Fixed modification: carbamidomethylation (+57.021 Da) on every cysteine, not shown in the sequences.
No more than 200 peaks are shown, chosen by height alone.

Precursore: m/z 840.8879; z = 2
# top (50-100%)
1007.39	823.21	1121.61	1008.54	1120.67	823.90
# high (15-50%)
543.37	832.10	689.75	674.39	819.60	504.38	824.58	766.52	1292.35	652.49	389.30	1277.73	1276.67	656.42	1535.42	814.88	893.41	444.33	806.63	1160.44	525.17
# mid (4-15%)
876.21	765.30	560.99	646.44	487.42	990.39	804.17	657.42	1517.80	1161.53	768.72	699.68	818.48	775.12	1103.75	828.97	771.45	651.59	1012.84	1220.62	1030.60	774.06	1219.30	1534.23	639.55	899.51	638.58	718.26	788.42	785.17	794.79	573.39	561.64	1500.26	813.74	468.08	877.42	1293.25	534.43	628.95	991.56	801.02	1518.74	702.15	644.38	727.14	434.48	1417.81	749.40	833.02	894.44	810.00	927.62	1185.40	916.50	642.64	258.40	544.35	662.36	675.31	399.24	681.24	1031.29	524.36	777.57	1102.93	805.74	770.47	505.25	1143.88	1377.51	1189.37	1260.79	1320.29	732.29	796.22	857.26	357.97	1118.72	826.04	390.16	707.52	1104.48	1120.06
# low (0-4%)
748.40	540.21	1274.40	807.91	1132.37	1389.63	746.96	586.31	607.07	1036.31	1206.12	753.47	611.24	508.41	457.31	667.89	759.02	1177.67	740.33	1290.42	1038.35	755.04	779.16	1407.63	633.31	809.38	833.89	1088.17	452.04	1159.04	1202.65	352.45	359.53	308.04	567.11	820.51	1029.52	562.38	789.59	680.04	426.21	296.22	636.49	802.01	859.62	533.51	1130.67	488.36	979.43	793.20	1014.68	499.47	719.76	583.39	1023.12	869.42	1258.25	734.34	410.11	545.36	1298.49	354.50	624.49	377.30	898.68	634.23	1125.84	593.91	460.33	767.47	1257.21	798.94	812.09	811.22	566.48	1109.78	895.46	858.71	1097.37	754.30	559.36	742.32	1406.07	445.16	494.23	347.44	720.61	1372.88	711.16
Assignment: N[+0.9840]GMTGVINQNFDNQK [high]
Elemental formula: C69H109N21O26S; Intensity explained: 38%; Backbone bonds with an ion: 9 of 14; Precursor neutral mass: 1679.761 Da; Order not fixed by the main ion series: N1-M3, G5-V6, N13-K15
Peak identities: 389.30 [y3], 504.38 [y4], 651.59 [y5], 765.30 [y6], 893.41 [y7], 1007.39 [y8], 1120.67 [y9], 1276.67 [y11], 689.75 [y12(2+)], 674.39 [b7], 788.42 [b8], 916.50 [b9], 1030.60 [b10], 1177.67 [b11], 990.39 [y8-NH3], 444.33 [b5-H2O], 543.37 [b6-H2O], 656.42 [b7-H2O], 770.47 [b8-H2O], 771.45 [b8-NH3], 899.51 [b9-NH3], 1160.44 [b11-NH3], 1389.63 [b13-NH3], 1517.80 [b14-NH3], 560.99 [y9(2+) or b6], 832.10 [parent-H2O(2+)], 390.16 [y3+i], 505.25 [y4+i], 675.31 [b7+i], 789.59 [b8+i], 894.44 [y7+i], 991.56 [y8-NH3+i], 1008.54 [y8+i], 1161.53 [b11-NH3+i], 1518.74 [b14-NH3+i]

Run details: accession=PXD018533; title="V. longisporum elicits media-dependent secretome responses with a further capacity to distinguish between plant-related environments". The sample was prepared from Verticillium longisporum. Cleavage enzyme: trypsin. Spectra from LTQ Orbitrap Velos, fragmentation method CID. Low-resolution MS/MS; allow 0.5 m/z on fragment masses.